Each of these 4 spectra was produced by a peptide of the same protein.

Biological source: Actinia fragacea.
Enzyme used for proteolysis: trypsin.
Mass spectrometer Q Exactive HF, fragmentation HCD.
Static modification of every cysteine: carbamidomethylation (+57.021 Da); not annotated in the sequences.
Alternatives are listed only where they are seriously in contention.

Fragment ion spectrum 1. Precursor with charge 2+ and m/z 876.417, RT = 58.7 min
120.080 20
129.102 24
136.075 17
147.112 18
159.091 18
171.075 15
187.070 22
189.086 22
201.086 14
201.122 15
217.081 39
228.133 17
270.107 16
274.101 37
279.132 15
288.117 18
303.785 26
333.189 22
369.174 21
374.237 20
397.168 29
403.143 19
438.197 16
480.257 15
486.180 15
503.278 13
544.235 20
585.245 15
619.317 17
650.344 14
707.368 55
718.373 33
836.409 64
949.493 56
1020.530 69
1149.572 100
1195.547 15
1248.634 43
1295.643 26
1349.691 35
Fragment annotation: 147.11: y1, 374.24: y3, 503.28: y4, 650.34: y5, 707.37: y6, 836.41: y7, 949.49: y8, 1020.53: y9, 1149.57: y10, 1248.63: y11, 1349.69: y12, 217.08: b2, 274.10: b3, 403.14: b4, 129.10: y1-H2O, 486.18: b5-H2O, 585.25: b6-H2O, 189.09: a2, 187.07: internal EG, 201.09: internal EA, 201.12: internal TV, 228.13: internal NL, 270.11: internal GET-H2O, 288.12: internal GET, 120.08: F immonium
Candidate: SEGETVEAIEGFENLK - 0.99

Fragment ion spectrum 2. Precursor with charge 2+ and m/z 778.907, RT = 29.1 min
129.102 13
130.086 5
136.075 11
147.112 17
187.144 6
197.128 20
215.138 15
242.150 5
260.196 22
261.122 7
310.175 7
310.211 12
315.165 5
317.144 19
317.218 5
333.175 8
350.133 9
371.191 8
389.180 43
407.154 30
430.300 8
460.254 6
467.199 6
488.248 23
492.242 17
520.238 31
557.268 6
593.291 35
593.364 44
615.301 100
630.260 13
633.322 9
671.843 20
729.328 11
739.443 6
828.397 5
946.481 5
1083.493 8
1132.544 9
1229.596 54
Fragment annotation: 147.11: y1, 260.20: y2, 317.22: y3, 946.48: y8, 1132.54: y10, 1229.60: y11, 615.30: y11²⁺, 671.84: y12²⁺, 215.14: b2, 129.10: y1-H2O, 130.09: y1-NH3, 197.13: b2-H2O, 310.21: b3-H2O, 187.14: a2
Candidate: ITLPGEENKEEGLK - 0.99

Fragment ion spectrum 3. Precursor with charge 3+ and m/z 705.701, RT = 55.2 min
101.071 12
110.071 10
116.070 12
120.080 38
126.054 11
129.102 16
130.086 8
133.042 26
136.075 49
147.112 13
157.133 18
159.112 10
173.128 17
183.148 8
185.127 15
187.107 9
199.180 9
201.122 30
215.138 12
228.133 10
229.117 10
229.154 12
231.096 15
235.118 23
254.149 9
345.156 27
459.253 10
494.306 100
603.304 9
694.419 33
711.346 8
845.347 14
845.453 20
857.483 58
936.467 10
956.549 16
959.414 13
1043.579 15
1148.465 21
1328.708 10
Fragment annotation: 147.11: y1, 494.31: y4, 694.42: y6, 857.48: y7, 956.55: y8, 1043.58: y9, 1328.71: y12, 185.13: b2, 345.16: b3, 959.41: b9, 129.10: y1-H2O, 130.09: y1-NH3, 157.13: a2, 159.11: internal SV-CO, 173.13: internal LS-CO, 187.11: internal SV, 201.12: internal LS, 229.12: internal DL, 235.12: internal PH, 101.07: Q immonium, 110.07: H immonium, 133.04: C(cam) immonium, 136.08: Y immonium
Candidate: LACLSNQGDLSVYSIPHLK - 0.99

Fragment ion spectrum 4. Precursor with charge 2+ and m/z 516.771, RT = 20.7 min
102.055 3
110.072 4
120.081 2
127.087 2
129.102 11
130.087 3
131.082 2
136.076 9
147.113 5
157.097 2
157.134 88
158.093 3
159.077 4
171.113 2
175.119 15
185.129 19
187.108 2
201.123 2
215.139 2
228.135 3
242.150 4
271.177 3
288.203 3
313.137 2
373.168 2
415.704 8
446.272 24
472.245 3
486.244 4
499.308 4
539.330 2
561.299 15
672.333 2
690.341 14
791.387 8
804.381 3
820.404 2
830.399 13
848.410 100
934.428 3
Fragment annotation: 175.12: y1, 288.20: y2, 446.27: y4, 561.30: y5, 690.34: y6, 791.39: y7, 848.41: y8, 185.13: b2, 242.15: b3, 472.25: b5, 158.09: y1-NH3, 271.18: y2-NH3, 672.33: y6-H2O, 830.40: y8-H2O, 415.70: y8-H2O²⁺, 157.13: a2, 131.08: internal GT-CO, 159.08: internal GT, 171.11: internal IG, 215.14: internal TL, 102.06: E immonium
Candidate: AIGTEDGTLR - 0.99

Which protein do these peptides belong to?
Lethal(2) giant larvae protein homolog 1-like isoform X1 (LOC116296285, A0A6P8I5D4, Actinia tenebrosa).

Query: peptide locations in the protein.
AIGTEDGTLR (53-62), ITLPGEENKEEGLK (735-748), LACLSNQGDLSVYSIPHLK (850-868), SEGETVEAIEGFENLK (1121-1136).

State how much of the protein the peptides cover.
The covered part amounts to 59 of 1192 residues (5%).